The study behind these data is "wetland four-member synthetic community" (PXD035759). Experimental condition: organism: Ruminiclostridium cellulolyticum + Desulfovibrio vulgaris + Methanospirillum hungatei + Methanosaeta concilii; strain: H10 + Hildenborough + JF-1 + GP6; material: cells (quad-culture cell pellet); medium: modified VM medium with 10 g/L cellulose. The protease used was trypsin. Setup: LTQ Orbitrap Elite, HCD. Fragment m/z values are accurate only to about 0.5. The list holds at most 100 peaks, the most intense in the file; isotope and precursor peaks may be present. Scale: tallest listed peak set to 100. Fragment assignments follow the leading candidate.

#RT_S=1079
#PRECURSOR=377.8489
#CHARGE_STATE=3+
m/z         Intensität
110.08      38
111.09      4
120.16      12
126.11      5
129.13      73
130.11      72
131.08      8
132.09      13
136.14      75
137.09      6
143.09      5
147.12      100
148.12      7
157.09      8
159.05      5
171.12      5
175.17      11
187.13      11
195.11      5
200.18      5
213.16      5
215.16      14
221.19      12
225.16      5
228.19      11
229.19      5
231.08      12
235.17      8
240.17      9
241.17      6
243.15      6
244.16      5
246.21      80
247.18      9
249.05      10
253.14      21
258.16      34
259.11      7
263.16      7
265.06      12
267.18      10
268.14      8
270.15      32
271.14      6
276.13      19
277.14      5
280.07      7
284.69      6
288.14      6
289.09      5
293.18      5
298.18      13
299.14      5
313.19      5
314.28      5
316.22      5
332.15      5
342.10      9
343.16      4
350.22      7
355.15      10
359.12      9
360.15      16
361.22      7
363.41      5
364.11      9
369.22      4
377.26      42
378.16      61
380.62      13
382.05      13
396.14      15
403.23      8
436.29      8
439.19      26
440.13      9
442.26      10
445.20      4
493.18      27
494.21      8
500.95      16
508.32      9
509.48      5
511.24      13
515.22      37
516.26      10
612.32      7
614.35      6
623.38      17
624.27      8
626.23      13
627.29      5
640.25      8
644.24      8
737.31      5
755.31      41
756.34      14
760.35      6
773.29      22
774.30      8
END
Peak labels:
| m/z | ion |
|---|---|
| 110.08 | Imm-H |
| 120.16 | Imm-F |
| 129.13 | y1-18 |
| 147.12 | y1 |
| 215.16 | a2 |
| 225.16 | b2-18 |
| 228.19 | y2-18 |
| 243.15 | b2 |
| 246.21 | y2 |
| 380.62 | y6^2 |
| 493.18 | b8^2 |
| 508.32 | y4 |
| 623.38 | y5 |
| 760.35 | y6 |
Putative peptide: IEEHDFDVK
Confidence: secure
Alternatives: none close
PTMs: none
Error: +0.4 ppm
Intensity explained: 28%
Backbone bonds with an ion: 6 of 8
Protein: Translation initiation factor IF-3 (infC, B8I6V5)
Position in protein: 100-108
Species: Ruminiclostridium cellulolyticum
Neutral mass: 1130.525 Da
Residues whose order the peaks leave open: I1-E2, F6-D7